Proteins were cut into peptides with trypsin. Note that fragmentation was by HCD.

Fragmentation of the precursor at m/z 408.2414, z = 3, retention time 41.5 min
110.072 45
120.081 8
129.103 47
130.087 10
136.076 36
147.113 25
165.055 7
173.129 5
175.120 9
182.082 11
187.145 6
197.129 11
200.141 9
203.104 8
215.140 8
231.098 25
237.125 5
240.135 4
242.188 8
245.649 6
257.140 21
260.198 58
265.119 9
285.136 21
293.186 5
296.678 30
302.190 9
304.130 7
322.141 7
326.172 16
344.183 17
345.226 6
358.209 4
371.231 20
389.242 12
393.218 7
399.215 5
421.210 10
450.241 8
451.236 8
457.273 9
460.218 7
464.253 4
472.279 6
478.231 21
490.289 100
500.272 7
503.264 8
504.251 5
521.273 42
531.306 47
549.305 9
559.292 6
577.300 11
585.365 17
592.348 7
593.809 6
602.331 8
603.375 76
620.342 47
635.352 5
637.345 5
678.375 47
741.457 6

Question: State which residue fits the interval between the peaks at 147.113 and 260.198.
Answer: A gap of 113.085 fits leucine or isoleucine (L/I), residue mass 113.084.

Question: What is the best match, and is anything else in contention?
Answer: AKYTGVLTELK (high)

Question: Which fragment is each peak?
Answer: 129.103 = y1-H2O | 130.087 = y1-NH3 | 136.076 = Imm-Y | 147.113 = y1 | 187.145 = LT-CO internal | 197.129 = LT-H2O internal | 200.141 = b2 | 203.104 = TE-CO internal | 215.140 = LT internal | 231.098 = TE internal | 237.125 = YT-CO internal | 242.188 = y2-H2O | 245.649 = y4^2+ | 260.198 = y2 | 265.119 = YT internal | 293.186 = y5-H2O^2+ | 302.190 = y5^2+ | 304.130 = YTG-H2O internal | 322.141 = YTG internal | 326.172 = LTE-H2O internal | 344.183 = LTE internal | 358.209 = b7-H2O^2+ | 371.231 = y3-H2O | 389.242 = y3 | 393.218 = KYT internal | 421.210 = YTGV internal | 464.253 = b4 | 472.279 = y4-H2O | 490.289 = y4 | 503.264 = b5-H2O | 504.251 = b5-NH3 | 521.273 = b5 | 585.365 = y5-H2O | 592.348 = a6 | 602.331 = b6-H2O | 603.375 = y5 | 620.342 = b6 | 741.457 = y7-H2O

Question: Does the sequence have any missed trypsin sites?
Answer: The sequence shows 1: after K2.